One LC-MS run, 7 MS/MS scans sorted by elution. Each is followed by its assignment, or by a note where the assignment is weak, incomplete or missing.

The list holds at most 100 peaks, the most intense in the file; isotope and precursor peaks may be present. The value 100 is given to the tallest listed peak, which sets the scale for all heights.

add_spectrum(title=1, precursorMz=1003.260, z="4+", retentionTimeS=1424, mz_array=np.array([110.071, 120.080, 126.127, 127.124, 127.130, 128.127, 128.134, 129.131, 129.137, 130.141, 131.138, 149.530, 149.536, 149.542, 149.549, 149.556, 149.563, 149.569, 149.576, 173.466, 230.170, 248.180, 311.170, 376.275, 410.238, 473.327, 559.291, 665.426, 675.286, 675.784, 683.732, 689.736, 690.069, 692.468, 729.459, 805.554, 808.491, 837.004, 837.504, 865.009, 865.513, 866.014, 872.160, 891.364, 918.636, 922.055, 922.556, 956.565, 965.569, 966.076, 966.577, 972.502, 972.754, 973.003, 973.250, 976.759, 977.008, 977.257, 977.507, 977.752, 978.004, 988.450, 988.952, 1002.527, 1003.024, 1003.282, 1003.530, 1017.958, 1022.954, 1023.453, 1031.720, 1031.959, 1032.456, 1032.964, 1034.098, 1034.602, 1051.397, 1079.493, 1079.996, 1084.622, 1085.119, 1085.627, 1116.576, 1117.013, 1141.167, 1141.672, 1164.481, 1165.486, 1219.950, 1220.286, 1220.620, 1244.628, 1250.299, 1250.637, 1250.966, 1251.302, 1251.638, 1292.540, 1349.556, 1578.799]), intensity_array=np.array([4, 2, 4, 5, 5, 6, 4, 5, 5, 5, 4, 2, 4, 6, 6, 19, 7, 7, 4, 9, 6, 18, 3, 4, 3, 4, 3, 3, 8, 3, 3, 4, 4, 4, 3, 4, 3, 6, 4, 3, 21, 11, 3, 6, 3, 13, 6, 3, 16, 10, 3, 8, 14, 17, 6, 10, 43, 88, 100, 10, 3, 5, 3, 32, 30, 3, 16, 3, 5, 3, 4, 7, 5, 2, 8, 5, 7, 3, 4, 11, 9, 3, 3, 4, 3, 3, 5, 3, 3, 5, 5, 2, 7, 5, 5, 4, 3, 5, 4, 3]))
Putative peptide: (+229.16)-EAEGC(+57.02)DC(+57.02)LQGFQITHSLGGGTGAGM(+15.99)GTLLISK(+229.16)IR isolated at M+1
Confidence: 0.90
Mods: a TMT 6/10/11-plex tag on the N-terminus, carbamidomethylation on C5, carbamidomethylation on C7, oxidation on M25 and a TMT 6/10/11-plex tag on K32
Protein match: Tubulin beta chain (CTHT_0041050, G0SA54)
Protein's organism: Chaetomium thermophilum
Annotated peaks:
559.29 → b3
891.36 → b6
1051.40 → b7
1164.48 → b8
1292.54 → b9
1349.56 → b10
988.45 → b15^2
1031.96 → b16^2
1117.01 → b18^2
1022.95 → b16-H2O^2
1079.49 → b17-H2O^2
110.07 → imm(H)
120.08 → imm(F)
230.17 → whole tag
126.13 → reporter
127.12 → reporter
127.13 → reporter
128.13 → reporter
128.13 → reporter
129.13 → reporter
129.14 → reporter
130.14 → reporter
131.14 → reporter
988.95 → b15^2 isotope
1023.45 → b16-H2O^2 isotope
1032.46 → b16^2 isotope
1032.96 → b16^2 2nd isotope
1080.00 → b17-H2O^2 isotope
1165.49 → b8 isotope

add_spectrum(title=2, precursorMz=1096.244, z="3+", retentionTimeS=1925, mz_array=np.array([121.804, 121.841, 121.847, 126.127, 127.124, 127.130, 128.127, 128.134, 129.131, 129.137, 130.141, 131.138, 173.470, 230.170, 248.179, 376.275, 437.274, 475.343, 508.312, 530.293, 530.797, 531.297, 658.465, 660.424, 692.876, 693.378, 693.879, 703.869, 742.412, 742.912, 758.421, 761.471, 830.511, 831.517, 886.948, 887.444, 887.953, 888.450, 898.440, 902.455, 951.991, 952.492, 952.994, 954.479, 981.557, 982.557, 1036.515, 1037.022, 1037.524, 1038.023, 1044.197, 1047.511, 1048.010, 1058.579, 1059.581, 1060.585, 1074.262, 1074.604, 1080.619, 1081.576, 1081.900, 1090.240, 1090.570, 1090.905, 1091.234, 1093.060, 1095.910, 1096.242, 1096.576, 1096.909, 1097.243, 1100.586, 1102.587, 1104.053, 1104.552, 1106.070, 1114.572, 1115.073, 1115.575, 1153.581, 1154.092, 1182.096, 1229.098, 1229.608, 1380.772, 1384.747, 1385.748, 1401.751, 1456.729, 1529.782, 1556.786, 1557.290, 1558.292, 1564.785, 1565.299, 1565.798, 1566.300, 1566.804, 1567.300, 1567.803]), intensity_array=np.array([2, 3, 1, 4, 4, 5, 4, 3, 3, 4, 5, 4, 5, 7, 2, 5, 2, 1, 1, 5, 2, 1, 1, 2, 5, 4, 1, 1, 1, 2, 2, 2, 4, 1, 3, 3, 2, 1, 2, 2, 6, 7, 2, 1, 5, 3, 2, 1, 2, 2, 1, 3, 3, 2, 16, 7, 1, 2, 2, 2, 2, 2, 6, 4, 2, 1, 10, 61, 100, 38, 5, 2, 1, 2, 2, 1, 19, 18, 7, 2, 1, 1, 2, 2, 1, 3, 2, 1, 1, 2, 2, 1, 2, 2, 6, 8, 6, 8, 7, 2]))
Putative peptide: (+229.16)-AK(+229.16)GDNDPLDVC(+57.02)EIGELVGYTGQVK(+229.16) and a sodium ion in place of a proton (+21.982 Da), position not fixed by the fragments
Confidence: 0.90
Protein match: Inorganic pyrophosphatase (CTHT_0054290, G0SBP3)
Protein's organism: Chaetomium thermophilum
Annotated peaks:
376.28 → y1
475.34 → y2
660.42 → y4
761.47 → y5
981.56 → y7
1080.62 → y8
902.46 → y14^2
951.99 → y15^2
1114.57 → y18^2
1229.10 → y20^2
658.47 → b2
830.51 → b4
1059.58 → b6
530.29 → b6^2
1384.75 → b9
692.88 → b9^2
742.41 → b10^2
954.48 → b13^2
1047.51 → b15^2
1104.05 → b16^2
1153.58 → b17^2
1182.10 → b18^2
1106.07 → y18-NH3^2
1090.24 → p-H2O^3
1090.57 → p-NH3^3
1096.24 → p^3
230.17 → whole tag
126.13 → reporter
127.12 → reporter
127.13 → reporter
128.13 → reporter
128.13 → reporter
129.13 → reporter
129.14 → reporter
130.14 → reporter
131.14 → reporter
530.80 → b6^2 isotope
531.30 → b6^2 2nd isotope
693.38 → b9^2 isotope
693.88 → b9^2 2nd isotope
742.91 → b10^2 isotope
831.52 → b4 isotope
952.49 → y15^2 isotope
952.99 → y15^2 2nd isotope
982.56 → y7 isotope
1048.01 → b15^2 isotope
1060.59 → b6 isotope
1090.91 → p-NH3^3 isotope
1091.23 → p-NH3^3 2nd isotope
1096.58 → p^3 isotope
1096.91 → p^3 2nd isotope
1097.24 → p^3 3rd isotope
1104.55 → b16^2 isotope
1115.07 → y18^2 isotope
1115.58 → y18^2 2nd isotope
1154.09 → b17^2 isotope
1229.61 → y20^2 isotope
1385.75 → b9 isotope

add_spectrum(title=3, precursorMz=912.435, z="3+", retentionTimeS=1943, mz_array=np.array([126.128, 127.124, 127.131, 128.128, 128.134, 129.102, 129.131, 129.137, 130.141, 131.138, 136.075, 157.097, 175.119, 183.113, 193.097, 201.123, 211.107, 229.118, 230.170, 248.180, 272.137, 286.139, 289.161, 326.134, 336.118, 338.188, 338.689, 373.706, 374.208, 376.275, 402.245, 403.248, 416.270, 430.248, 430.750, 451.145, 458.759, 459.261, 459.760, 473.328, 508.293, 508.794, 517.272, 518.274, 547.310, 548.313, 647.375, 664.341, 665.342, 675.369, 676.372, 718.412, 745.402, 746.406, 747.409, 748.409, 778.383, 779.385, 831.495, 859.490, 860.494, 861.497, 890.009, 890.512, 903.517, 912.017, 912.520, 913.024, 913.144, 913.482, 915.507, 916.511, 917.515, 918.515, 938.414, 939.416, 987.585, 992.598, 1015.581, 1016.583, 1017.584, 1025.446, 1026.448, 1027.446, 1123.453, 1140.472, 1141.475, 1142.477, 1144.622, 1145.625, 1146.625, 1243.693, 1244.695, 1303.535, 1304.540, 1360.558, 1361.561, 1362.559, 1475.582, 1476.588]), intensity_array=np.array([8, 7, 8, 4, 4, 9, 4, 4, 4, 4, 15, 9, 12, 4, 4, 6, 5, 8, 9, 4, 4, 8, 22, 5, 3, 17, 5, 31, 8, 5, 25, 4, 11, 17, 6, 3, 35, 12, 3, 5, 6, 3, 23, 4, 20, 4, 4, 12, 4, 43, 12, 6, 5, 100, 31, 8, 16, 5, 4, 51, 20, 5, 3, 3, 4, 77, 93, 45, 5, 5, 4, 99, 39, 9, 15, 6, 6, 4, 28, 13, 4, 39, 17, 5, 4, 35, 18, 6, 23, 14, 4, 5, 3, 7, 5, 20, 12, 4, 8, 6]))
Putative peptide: (+229.16)-SVM(+15.99)QALGVEVDGYDSC(+57.02)NFDINR isolated at M+1
Confidence: 0.90
Mods: a TMT 6/10/11-plex tag on the N-terminus, oxidation on M3 and carbamidomethylation on C16
Protein match: Carboxypeptidase (CTHT_0026440, G0S6J5)
Protein's organism: Chaetomium thermophilum
Annotated peaks:
175.12 → y1
289.16 → y2
402.25 → y3
517.27 → y4
664.34 → y5
778.38 → y6
938.41 → y7
1025.45 → y8
1140.47 → y9
1303.54 → y10
1360.56 → y11
1475.58 → y12
416.27 → b2
272.14 → y2-NH3
1123.45 → y9-NH3
286.14 → int GVE
336.12 → int DGY
451.15 → int DGYD
136.08 → imm(Y)
230.17 → whole tag
126.13 → reporter
127.12 → reporter
127.13 → reporter
128.13 → reporter
128.13 → reporter
129.13 → reporter
129.14 → reporter
130.14 → reporter
131.14 → reporter
403.25 → y3 isotope
518.27 → y4 isotope
665.34 → y5 isotope
779.39 → y6 isotope
939.42 → y7 isotope
1026.45 → y8 isotope
1027.45 → y8 2nd isotope
1141.48 → y9 isotope
1142.48 → y9 2nd isotope
1304.54 → y10 isotope
1361.56 → y11 isotope
1362.56 → y11 2nd isotope
1476.59 → y12 isotope

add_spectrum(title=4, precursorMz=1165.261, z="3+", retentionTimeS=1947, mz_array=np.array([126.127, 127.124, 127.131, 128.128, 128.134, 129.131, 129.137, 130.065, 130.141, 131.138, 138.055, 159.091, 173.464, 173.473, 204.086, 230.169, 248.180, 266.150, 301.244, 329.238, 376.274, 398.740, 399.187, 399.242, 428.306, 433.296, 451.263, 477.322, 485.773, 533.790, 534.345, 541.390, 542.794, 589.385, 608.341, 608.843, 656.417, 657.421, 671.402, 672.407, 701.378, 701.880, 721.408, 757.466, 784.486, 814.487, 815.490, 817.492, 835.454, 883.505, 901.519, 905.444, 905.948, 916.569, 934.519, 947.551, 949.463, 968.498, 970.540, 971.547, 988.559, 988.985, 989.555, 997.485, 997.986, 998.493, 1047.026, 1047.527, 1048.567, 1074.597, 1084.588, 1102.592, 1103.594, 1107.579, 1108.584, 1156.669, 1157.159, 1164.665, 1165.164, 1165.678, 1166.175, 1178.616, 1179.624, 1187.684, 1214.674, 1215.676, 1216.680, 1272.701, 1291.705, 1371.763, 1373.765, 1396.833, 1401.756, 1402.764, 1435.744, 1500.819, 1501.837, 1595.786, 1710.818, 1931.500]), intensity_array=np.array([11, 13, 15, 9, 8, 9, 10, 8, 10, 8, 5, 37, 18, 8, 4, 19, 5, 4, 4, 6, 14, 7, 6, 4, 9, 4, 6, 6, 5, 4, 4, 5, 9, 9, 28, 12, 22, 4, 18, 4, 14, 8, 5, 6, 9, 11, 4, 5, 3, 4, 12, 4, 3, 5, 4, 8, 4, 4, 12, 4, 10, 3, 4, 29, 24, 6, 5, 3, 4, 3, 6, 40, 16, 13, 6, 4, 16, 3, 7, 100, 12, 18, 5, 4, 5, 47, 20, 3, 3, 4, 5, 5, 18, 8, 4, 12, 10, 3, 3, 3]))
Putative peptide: (+229.16)-VVLDTGSSNLWVPSVDC(+57.02)GSIAC(+57.02)YLH(+57.02)TK(+229.16)
Confidence: 0.75
Annotated peaks:
376.27 → y1
477.32 → y2
671.40 → y3
784.49 → y4
947.55 → y5
1107.58 → y6
1178.62 → y7
1291.71 → y8
1435.74 → y10
1595.79 → y11
1710.82 → y12
905.44 → y13^2
997.49 → y15^2
1047.03 → y16^2
329.24 → b1
428.31 → b2
541.39 → b3
656.42 → b4
757.47 → b5
814.49 → b6
901.52 → b7
1102.59 → b9
1215.68 → b10
1401.76 → b11
1500.82 → b12
883.51 → b7-H2O
970.54 → b8-H2O
1084.59 → b9-H2O
301.24 → a1
1074.60 → a9
1187.68 → a10
1373.77 → a11
399.19 → int PSVD
159.09 → imm(W)
230.17 → whole tag
126.13 → reporter
127.12 → reporter
127.13 → reporter
128.13 → reporter
128.13 → reporter
129.13 → reporter
129.14 → reporter
130.14 → reporter
131.14 → reporter
657.42 → b4 isotope
672.41 → y3 isotope
815.49 → b6 isotope
905.95 → y13^2 isotope
971.55 → b8-H2O isotope
997.99 → y15^2 isotope
998.49 → y15^2 2nd isotope
1047.53 → y16^2 isotope
1103.59 → b9 isotope
1108.58 → y6 isotope
1179.62 → y7 isotope
1216.68 → b10 isotope
1402.76 → b11 isotope

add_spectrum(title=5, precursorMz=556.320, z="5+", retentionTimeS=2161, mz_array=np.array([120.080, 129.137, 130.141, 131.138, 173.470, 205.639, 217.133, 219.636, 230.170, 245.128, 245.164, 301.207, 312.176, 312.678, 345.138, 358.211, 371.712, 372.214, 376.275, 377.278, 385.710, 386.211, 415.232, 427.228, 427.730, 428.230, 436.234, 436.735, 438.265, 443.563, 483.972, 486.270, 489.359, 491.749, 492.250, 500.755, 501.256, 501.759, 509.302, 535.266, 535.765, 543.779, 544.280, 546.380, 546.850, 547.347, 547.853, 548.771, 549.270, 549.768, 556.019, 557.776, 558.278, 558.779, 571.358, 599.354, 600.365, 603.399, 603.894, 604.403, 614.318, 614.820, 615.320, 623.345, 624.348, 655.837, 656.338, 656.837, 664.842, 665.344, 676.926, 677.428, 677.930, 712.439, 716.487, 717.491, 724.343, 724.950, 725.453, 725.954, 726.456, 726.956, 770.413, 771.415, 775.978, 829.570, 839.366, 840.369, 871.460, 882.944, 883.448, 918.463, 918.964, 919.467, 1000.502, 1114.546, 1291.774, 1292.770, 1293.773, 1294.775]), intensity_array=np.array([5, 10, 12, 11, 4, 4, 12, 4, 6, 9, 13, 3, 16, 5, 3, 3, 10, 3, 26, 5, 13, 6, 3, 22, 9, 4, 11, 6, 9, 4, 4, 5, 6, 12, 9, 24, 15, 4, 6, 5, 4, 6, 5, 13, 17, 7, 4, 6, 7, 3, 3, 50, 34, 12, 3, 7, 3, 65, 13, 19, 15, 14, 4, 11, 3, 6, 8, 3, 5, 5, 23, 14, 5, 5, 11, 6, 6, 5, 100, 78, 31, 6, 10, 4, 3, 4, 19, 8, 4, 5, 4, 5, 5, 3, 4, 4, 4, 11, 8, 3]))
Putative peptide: no reliable match

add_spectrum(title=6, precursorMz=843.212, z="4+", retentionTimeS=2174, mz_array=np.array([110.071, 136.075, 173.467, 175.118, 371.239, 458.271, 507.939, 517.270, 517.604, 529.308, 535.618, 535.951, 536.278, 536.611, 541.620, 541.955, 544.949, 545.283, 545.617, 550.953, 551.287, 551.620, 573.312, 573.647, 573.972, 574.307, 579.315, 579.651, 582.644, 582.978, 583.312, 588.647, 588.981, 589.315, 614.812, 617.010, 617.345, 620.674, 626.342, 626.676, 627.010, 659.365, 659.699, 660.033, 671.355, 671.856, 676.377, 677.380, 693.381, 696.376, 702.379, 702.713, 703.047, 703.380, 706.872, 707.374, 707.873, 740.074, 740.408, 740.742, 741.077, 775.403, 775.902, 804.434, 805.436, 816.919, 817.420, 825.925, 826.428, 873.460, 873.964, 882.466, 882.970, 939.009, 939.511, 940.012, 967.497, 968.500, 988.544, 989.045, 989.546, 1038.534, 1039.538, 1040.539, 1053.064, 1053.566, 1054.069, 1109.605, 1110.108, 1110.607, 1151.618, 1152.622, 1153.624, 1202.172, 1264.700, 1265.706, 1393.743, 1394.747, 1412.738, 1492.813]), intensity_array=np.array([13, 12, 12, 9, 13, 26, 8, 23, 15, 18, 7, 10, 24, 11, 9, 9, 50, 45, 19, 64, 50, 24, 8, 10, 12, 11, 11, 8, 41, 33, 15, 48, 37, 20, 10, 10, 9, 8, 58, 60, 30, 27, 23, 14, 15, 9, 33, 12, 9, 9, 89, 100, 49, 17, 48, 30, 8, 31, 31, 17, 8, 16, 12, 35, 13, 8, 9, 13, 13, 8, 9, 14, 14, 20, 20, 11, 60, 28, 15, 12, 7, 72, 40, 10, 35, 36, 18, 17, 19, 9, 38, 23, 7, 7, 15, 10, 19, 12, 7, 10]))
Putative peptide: (+229.16)-MRPEVEQELAHTLLVELLAYQFASPVR isolated at M+1
Confidence: 0.99
Mods: a TMT 6/10/11-plex tag on the N-terminus
Protein match: Fatty acid synthase subunit alpha (CTHT_0037740, G0S866)
Protein's organism: Chaetomium thermophilum
Annotated peaks:
175.12 → y1
371.24 → y3
458.27 → y4
529.31 → y5
676.38 → y6
804.43 → y7
967.50 → y8
1038.53 → y9
1151.62 → y10
1264.70 → y11
1393.74 → y12
1492.81 → y13
614.81 → b8^2
671.36 → b9^2
1412.74 → b10
706.87 → b10^2
775.40 → b11^2
517.27 → b11^3
825.93 → b12^2
550.95 → b12^3
882.47 → b13^2
588.65 → b13^3
939.01 → b14^2
626.34 → b14^3
988.54 → b15^2
659.37 → b15^3
1053.06 → b16^2
702.38 → b16^3
1109.61 → b17^2
740.07 → b17^3
816.92 → b12-H2O^2
817.42 → b12-NH3^2
873.46 → b13-H2O^2
110.07 → imm(H)
136.08 → imm(Y)
517.60 → b11^3 isotope
551.29 → b12^3 isotope
551.62 → b12^3 2nd isotope
588.98 → b13^3 isotope
589.32 → b13^3 2nd isotope
626.68 → b14^3 isotope
627.01 → b14^3 2nd isotope
659.70 → b15^3 isotope
660.03 → b15^3 2nd isotope
671.86 → b9^2 isotope
677.38 → y6 isotope
702.71 → b16^3 isotope
703.05 → b16^3 2nd isotope
703.38 → b16^3 3rd isotope
707.37 → b10^2 isotope
707.87 → b10^2 2nd isotope
740.41 → b17^3 isotope
740.74 → b17^3 2nd isotope
741.08 → b17^3 3rd isotope
775.90 → b11^2 isotope
805.44 → y7 isotope
826.43 → b12^2 isotope
873.96 → b13-H2O^2 isotope
882.97 → b13^2 isotope
939.51 → b14^2 isotope
940.01 → b14^2 2nd isotope
968.50 → y8 isotope
989.05 → b15^2 isotope
989.55 → b15^2 2nd isotope
1039.54 → y9 isotope
1040.54 → y9 2nd isotope
1053.57 → b16^2 isotope
1054.07 → b16^2 2nd isotope
1110.11 → b17^2 isotope
1110.61 → b17^2 2nd isotope
1152.62 → y10 isotope
1153.62 → y10 2nd isotope
1265.71 → y11 isotope
1394.75 → y12 isotope

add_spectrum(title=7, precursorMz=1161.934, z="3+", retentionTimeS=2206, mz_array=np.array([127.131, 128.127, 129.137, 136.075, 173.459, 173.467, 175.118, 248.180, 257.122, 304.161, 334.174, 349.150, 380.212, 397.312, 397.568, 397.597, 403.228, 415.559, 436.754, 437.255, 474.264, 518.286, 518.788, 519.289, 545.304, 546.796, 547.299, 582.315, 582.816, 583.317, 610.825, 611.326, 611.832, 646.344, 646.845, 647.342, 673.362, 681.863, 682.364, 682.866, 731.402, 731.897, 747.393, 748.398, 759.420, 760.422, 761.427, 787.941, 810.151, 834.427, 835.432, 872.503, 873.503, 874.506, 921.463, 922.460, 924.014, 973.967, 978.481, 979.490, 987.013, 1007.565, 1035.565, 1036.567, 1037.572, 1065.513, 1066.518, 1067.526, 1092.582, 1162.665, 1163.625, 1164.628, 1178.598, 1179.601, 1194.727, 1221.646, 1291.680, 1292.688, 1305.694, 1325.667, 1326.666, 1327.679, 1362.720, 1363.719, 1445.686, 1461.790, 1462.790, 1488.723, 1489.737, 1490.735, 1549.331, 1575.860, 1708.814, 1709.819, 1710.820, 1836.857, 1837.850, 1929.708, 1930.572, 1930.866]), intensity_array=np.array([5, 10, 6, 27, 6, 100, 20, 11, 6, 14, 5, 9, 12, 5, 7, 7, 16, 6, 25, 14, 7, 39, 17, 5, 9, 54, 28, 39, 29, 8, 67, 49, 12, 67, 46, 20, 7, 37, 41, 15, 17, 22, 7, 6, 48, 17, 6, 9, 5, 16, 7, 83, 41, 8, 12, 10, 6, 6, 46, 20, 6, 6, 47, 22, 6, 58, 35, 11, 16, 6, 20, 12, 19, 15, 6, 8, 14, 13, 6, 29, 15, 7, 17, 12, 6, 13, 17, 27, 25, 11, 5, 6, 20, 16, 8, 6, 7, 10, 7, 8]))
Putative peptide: (+229.16)-SGSNALLYGAGAAVLAGAGYYFLSGSSTTAAVER isolated at M+2
Confidence: 0.99
Mods: a TMT 6/10/11-plex tag on the N-terminus
Protein match: NADH-cytochrome b5 reductase (CTHT_0060350, G0SF05)
Protein's organism: Chaetomium thermophilum
Annotated peaks:
175.12 → y1
304.16 → y2
403.23 → y3
474.26 → y4
545.30 → y5
747.39 → y7
834.43 → y8
921.46 → y9
978.48 → y10
1065.51 → y11
1178.60 → y12
1325.67 → y13
1488.72 → y14
1708.81 → y16
1836.86 → y18
759.42 → b6
872.50 → b7
1035.57 → b8
1092.58 → b9
1163.63 → b10
1291.68 → b12
1362.72 → b13
1461.79 → b14
1007.57 → a8
257.12 → int GAGA
334.17 → int LYG
349.15 → int YGAG
136.08 → imm(Y)
127.13 → reporter
128.13 → reporter
129.14 → reporter
748.40 → y7 isotope
760.42 → b6 isotope
761.43 → b6 2nd isotope
835.43 → y8 isotope
873.50 → b7 isotope
874.51 → b7 2nd isotope
922.46 → y9 isotope
979.49 → y10 isotope
1036.57 → b8 isotope
1037.57 → b8 2nd isotope
1066.52 → y11 isotope
1067.53 → y11 2nd isotope
1164.63 → b10 isotope
1179.60 → y12 isotope
1292.69 → b12 isotope
1326.67 → y13 isotope
1327.68 → y13 2nd isotope
1363.72 → b13 isotope
1462.79 → b14 isotope
1489.74 → y14 isotope
1490.74 → y14 2nd isotope
1709.82 → y16 isotope
1710.82 → y16 2nd isotope
1837.85 → y18 isotope

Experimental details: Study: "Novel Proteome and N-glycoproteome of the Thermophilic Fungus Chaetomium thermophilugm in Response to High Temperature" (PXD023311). Source species: Thermochaetoides thermophila. Sample conditions: strain: CGMCC 3.17990; material: mycelium; medium: CCM medium; time: 3 days growth; temperature: 30, 50 and 55 °C mixed in one TMT set; fraction: 17. Proteins were subjected to digestion with trypsin. Spectra from Q Exactive Plus, fragmentation method HCD.